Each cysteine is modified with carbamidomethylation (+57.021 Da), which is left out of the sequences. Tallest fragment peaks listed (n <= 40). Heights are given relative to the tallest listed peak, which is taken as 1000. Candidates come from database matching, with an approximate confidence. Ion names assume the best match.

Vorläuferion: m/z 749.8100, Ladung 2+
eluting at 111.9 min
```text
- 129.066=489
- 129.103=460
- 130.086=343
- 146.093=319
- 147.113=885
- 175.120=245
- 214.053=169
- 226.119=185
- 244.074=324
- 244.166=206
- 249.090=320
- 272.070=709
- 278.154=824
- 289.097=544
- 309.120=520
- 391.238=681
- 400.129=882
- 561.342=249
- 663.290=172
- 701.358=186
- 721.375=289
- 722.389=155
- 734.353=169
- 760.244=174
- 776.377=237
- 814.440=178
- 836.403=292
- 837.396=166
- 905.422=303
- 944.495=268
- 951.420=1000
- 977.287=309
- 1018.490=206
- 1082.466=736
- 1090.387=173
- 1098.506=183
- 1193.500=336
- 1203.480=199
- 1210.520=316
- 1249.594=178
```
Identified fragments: 147.113 y1, 278.154 y2, 391.238 y3, 561.342 y5, 721.375 y6, 836.403 y7, 951.420 y8, 1082.466 y9, 1210.520 y10, 289.097 b2, 129.103 y1-H2O, 130.086 y1-NH3, 1193.500 y10-NH3, 272.070 b2-NH3, 400.129 b3-NH3, 760.244 b6-H2O, 977.287 b8-H2O, 1090.387 b9-H2O
Candidates:
#1 QCQMDDCGILMK | 99%
Calculated mass: 1497.6084 Da
Error: -2.0 ppm
Explained intensity: 63%
Bond coverage: 9 of 11
Protein: Kinetochore-associated protein 1 (KNTC1, P50748)
Protein's organism: Homo sapiens
Residues the ladder does not order: Q1-C2, G8-I9

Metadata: The origin of the sample is Homo sapiens. Recorded for this sample: strain: HEK293T; material: cells; method: Q Exactive, data-dependent MS/MS. Cleaved with trypsin. Method used for fragmentation: HCD.